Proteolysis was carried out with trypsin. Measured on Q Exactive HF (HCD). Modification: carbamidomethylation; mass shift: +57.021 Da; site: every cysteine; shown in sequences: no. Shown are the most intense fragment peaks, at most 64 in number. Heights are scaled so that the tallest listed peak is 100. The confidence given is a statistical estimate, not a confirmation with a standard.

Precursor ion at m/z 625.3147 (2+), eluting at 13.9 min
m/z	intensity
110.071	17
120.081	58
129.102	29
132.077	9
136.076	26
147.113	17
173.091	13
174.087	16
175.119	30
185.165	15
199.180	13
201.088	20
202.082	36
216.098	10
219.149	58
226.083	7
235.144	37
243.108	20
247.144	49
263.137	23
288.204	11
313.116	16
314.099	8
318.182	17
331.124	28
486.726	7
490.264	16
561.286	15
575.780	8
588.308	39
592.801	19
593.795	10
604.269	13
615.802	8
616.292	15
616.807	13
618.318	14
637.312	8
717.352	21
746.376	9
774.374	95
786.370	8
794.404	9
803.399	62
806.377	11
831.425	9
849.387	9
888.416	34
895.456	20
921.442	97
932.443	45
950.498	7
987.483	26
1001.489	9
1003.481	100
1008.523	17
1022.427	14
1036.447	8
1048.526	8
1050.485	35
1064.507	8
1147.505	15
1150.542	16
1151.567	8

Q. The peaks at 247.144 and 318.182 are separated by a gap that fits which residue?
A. A difference of 71.038 is observed; it matches alanine (A), residue mass 71.037.

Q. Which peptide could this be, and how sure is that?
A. VFAEGQQSLDR, 99%

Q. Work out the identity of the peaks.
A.
- 1003.481: y9+
- 803.399: y7+
- 219.149: a2+
- 120.081: imm(F)
- 247.144: b2+
- 932.443: y8+
- 175.119: y1+
- 318.182: b3+
- 1150.542: y10+
- 490.264: y4+
- 618.318: y5+
- 746.376: y6+
- 575.780: y10++
- 786.370: y7-NH3+
Further peaks fit a co-eluting peptide: NSEFGEGNELR (2+, m/z 626.28): b2+ 202.082, y2+ 288.204, b3+ 331.124, y5+ 588.308, y6+ 717.352, y7+ 774.374, y8+ 921.442, y9+ 1050.485